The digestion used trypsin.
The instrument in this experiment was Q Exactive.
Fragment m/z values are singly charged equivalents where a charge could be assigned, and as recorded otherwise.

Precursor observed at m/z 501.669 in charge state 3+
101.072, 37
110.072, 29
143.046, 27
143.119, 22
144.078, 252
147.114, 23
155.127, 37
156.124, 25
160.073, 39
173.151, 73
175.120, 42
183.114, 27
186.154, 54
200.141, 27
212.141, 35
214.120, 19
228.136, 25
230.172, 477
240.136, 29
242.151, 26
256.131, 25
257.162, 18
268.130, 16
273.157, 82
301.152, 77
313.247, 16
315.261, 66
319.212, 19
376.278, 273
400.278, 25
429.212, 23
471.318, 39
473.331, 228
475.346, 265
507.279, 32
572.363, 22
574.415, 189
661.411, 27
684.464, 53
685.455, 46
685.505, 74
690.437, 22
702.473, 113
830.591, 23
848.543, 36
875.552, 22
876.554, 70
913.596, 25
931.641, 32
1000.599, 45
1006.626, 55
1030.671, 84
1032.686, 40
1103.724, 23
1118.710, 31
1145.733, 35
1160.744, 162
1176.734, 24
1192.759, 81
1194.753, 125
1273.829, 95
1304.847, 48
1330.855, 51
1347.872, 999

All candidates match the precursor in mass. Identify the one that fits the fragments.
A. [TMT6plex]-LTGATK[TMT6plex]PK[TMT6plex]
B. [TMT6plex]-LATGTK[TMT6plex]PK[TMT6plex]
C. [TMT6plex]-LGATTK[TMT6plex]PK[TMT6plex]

C fits best. Matched b and y ions: 7 for A, 7 for B and 11 for C.

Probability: 0.99
Peak labels: 230.172 is intact tag; 315.261 is a1; 376.278 is y1; 400.278 is b2; 471.318 is b3; 473.331 is y2; 572.363 is b4; 830.591 is y3; 931.641 is y4; 1030.671 is b6; 1032.686 is y5; 1103.724 is y6; 1160.744 is y7